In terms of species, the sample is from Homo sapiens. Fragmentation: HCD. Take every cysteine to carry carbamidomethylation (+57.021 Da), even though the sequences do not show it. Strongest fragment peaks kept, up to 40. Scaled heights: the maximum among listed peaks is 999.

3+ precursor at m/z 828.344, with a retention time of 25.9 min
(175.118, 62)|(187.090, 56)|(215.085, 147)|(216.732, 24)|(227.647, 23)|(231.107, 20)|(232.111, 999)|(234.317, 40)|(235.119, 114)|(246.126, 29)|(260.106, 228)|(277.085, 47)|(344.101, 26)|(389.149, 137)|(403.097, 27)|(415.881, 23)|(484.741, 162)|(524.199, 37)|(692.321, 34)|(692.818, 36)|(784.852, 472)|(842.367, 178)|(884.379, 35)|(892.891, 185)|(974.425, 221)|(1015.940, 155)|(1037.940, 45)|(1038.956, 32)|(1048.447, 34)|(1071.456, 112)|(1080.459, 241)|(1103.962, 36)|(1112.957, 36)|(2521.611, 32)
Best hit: CVEM(ox)YTDGQWNDRNCLYSR
Conf.: very high, 99%
Modified residues: oxidation on M4; Formula: C102H151N31O36S3; Measured neutral mass: 2482.010 Da; Order taken from the database: C1-V2, G8-Q9, W10-D12, R13-S18
Peak labels: [(175.118, "y1"), (232.111, "a2"), (260.106, "b2"), (277.085, "internal-EM(ox)"), (389.149, "b3"), (484.741, "y7++"), (692.321, "y10++"), (692.818, "y10++ M+1"), (784.852, "y12++"), (842.367, "y13++"), (884.379, "y14-NH3++"), (892.891, "y14++"), (974.425, "y15++"), (1103.962, "y17-NH3++")]